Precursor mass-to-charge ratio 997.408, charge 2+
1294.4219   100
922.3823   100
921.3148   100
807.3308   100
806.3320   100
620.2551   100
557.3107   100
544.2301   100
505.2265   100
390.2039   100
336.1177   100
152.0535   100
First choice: LGIEGDDEDEDGEDDTNR, 60%; or another sequence or form, 40%
Annotated peaks:
390.20	y3 +TNR
505.23	y4 +D
620.26	y5 +D
806.33	y7 +GE
807.33	y7 13C

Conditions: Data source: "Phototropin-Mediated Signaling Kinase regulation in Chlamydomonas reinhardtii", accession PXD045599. Source organism: Chlamydomonas reinhardtii. Proteolysis: trypsin. Note that the instrument was TripleTOF 5600.